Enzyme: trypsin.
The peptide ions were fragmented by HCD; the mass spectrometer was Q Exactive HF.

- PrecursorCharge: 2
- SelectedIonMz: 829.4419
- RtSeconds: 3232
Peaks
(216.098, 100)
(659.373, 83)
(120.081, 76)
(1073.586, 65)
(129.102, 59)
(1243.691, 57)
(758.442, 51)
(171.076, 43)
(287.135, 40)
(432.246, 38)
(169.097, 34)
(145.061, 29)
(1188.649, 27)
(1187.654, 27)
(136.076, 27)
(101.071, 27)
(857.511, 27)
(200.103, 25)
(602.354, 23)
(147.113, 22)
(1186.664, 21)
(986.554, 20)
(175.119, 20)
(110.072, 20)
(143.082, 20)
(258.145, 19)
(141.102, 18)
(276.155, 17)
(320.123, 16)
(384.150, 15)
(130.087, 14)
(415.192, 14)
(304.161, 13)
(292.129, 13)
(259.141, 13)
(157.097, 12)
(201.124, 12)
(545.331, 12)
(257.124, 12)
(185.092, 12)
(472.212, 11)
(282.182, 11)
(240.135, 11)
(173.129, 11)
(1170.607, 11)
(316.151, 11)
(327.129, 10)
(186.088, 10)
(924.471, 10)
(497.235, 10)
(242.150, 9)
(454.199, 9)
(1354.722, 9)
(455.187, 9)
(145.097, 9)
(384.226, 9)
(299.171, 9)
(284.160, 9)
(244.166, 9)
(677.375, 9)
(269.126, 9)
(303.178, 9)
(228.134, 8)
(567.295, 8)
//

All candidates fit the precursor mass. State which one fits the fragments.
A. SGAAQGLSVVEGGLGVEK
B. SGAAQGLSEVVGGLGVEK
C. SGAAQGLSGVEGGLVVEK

Candidate B. Matches (b and y ions) = 15 for A, 17 for B and 11 for C.

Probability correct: 0.99
What each peak is:
101.071: imm. Q
129.102: y1-H2O+
130.087: y1-NH3+
143.082: internal AA
145.061: b2+
147.113: y1+
157.097: internal VG
173.129: internal LS-CO
186.088: internal QG
200.103: internal AQ
201.124: internal LS
216.098: b3+
228.134: internal GGL
257.124: internal AQG
258.145: y2-H2O+
259.141: a4+
269.126: b4-H2O+
276.155: y2+
287.135: b4+
299.171: internal QGL
316.151: internal SEV
415.192: b5+
432.246: y4+
455.187: b6-NH3+
472.212: b6+
545.331: y5+
567.295: b7-H2O+
602.354: y6+
659.373: y7+
677.375: y14-H2O++
758.442: y8+
857.511: y9+
986.554: y10+
1073.586: y11+
1186.664: y12+
1243.691: y13+
1354.722: y14-NH3+